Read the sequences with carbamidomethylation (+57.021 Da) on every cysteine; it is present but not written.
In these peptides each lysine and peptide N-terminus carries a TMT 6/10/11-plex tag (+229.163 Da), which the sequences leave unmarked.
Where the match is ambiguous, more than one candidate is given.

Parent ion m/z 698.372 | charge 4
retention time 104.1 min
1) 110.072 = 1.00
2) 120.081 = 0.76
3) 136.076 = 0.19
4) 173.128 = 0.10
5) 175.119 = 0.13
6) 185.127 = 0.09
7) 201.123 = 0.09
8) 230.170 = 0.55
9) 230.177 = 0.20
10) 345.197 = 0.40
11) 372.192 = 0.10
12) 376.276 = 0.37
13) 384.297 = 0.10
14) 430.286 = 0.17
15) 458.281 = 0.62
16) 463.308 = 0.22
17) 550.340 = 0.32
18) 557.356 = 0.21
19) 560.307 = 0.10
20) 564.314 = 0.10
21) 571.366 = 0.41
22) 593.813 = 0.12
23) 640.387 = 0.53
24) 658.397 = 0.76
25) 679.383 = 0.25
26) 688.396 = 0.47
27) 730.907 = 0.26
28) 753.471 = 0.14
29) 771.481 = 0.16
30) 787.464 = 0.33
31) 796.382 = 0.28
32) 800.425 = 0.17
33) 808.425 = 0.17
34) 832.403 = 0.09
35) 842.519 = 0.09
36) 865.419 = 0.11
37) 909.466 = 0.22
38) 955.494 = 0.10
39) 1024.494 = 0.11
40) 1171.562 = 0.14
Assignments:
376.276,y1 +K
463.308,y2 +S
550.340,y3 +S
679.383,y4 +E
808.425,y5 +E
955.494,y6 +F
730.907,y10++
345.197,b1 +D
458.281,b2 +I
571.366,b3 +I
658.397,b4 +S
771.481,b5 +I
842.519,b6 +A
800.425,b12++
640.387,b4-H2O
753.471,b5-H2O
430.286,a2
173.128,int IS-CO
185.127,int IA
201.123,int IS
110.072,Imm-H
120.081,Imm-F
230.170,whole tag
Peptide: DIISIAEDEDLRVHFEESSK
Posterior probability: 0.99
Modifications: only the fixed ones
Formula: C116[13C]8H198N28[15N]2O42
Calculated monoisotopic mass: 2789.4489 Da
Bond coverage: 14 of 19
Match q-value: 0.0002
Source protein: X-ray repair cross-complementing protein 6 (XRCC6, P12956)
Location: 219-238
Precursor neutral mass: 2789.459 Da
Order not fixed by the main ion series: E7-D10, L11-R12, V13-H14

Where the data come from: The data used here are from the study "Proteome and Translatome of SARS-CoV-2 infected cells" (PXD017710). Organism: Homo sapiens. Experimental condition: run type: fraction series; material: cells; fraction: 4. The protease used was trypsin. Fragmentation: HCD; instrument: Q Exactive HF.